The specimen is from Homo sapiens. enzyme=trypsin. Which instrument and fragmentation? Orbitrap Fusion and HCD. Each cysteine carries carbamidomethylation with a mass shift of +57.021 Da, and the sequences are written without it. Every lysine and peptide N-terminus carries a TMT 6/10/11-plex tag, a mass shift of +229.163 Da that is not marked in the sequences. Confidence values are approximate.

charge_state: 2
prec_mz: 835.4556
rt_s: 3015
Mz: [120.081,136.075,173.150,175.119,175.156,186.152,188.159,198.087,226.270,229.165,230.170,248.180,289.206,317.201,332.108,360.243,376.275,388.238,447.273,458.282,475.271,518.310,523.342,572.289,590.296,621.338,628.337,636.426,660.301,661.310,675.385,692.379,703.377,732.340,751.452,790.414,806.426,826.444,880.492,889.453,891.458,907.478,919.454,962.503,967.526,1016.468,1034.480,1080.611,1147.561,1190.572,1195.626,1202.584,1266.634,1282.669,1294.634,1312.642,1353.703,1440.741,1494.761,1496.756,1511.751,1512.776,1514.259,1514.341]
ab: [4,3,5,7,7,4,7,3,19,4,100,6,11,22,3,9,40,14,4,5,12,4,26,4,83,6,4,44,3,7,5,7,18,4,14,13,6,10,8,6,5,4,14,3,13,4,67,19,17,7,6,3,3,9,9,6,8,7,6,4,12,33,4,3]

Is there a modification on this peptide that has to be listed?
No reportable modification.

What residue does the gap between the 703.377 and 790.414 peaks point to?
The separation is 87.037, consistent with serine (S) at residue mass 87.032.

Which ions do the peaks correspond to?
* 120.081 = imm F
* 230.170 = cleaved tag
* 289.206 = a1
* 317.201 = b1
* 332.108 = internal SED
* 360.243 = a2
* 376.275 = y1
* 388.238 = b2
* 447.273 = a3
* 475.271 = b3
* 523.342 = y2
* 572.289 = b4-H2O
* 590.296 = b4
* 636.426 = y3
* 675.385 = a5
* 703.377 = b5
* 751.452 = y4
* 790.414 = b6
* 826.444 = precursor-H2O^2
* 880.492 = y5
* 891.458 = a7
* 919.454 = b7
* 967.526 = y6
* 1016.468 = b8-H2O
* 1034.480 = b8
* 1080.611 = y7
* 1147.561 = b9
* 1195.626 = y8
* 1266.634 = a10
* 1282.669 = y9
* 1294.634 = b10
* 1353.703 = y10

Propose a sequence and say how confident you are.
  SASDLSEDLFK | 99%

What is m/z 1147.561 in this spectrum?
Ion: b9. m/z: 1147.561. Corresponds to the first 9 residues (SASDLSEDL), charge 1+.